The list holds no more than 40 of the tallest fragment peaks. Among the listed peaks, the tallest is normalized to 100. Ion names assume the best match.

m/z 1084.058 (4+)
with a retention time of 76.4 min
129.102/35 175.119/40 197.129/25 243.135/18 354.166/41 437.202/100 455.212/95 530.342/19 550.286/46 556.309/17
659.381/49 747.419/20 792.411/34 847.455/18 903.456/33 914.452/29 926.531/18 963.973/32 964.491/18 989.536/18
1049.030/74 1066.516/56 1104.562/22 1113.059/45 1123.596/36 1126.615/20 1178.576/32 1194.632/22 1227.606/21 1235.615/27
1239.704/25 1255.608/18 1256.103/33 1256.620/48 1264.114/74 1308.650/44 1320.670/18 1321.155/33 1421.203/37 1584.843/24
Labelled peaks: 175.119 = y1 +R, 530.342 = y4 +INK, 659.381 = y5 +E, 903.456 = y7 +ED, 1066.516 = y8 +Y, 1194.632 = y9 +K, 1308.650 = y10 +N, 792.411 = y12²⁺ +FK, 914.452 = y14²⁺ +ED, 963.973 = y15²⁺ +V, 1049.030 = y17²⁺ +GL, 1113.059 = y18²⁺ +Q, 1178.576 = y19²⁺ +M, 1235.615 = y20²⁺ +N, 1264.114 = y21²⁺ +G, 1320.670 = y22²⁺ +L, 354.166 = b3 +(pyro)-QLE, 455.212 = b4 +T, 1123.596 = b10, 747.419 = b13²⁺ +KLE, 847.455 = b15²⁺ +AE, 989.536 = b18²⁺ +LGN, 1104.562 = y18-NH3²⁺, 1255.608 = y21-NH3²⁺, 437.202 = b4-H2O, 550.286 = b5-H2O, 197.129 = a2, 243.135 = internal-LE, 1256.103 = y21-NH3²⁺ 13C
Best hit: (pyro)-QLETLGQEKLKLEAELGNMQGLVEDFKNKYEDEINKR 99%
Modifications: cyclisation to pyroglutamate on the N-terminus
Protein: Keratin, type II cytoskeletal 8 (KRT8, P05787)
Residues: 150-186
Measured neutral mass: 4332.203 Da

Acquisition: This one is from Homo sapiens. Sample conditions: clinical group: histologically normal; time: fetal; material: ovary; extract: basic reversed-phase peptide fractionation; method: basic reversed-phase fractionation, LTQ Orbitrap Elite; fraction: 13. The digesting enzyme was trypsin. Fragmentation mode: HCD.